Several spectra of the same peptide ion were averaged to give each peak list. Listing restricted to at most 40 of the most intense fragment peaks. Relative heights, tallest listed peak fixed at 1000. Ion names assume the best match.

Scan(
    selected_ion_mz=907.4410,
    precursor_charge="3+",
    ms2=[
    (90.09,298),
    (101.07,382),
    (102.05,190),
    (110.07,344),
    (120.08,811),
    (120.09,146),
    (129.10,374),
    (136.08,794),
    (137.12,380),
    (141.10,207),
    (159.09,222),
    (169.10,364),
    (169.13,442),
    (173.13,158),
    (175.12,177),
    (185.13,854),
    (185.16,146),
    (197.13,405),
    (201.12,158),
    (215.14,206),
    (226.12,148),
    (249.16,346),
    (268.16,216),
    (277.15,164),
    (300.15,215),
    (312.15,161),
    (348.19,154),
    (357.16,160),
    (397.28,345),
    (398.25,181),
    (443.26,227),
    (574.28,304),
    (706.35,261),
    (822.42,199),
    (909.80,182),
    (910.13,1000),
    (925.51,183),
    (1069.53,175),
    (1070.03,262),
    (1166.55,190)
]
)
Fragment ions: 110.07 -> y2++, 201.12 -> y2-H2O, 102.05 -> a1, 120.08 -> imm(F)
Best hit: ENNFALPAVNC[Carbamidomethyl]VGTDSIN[Deamidated]AVLETAAK[Deamidated]
ID confidence: 15%
Could also be: EN[Deamidated]NFALPAVNC[Carbamidomethyl]VGTDSINAVLETAAK[Deamidated], 15%; ENNFALPAVN[Deamidated]C[Carbamidomethyl]VGTDSINAVLETAAK[Deamidated], 15%; ENN[Deamidated]FALPAVNC[Carbamidomethyl]VGTDSINAVLETAAK[Deamidated], 15%; something unlisted, 40%
The doubt is over which residue is modified.

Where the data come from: Sample organism: Escherichia coli. Ions fragmented via HCD.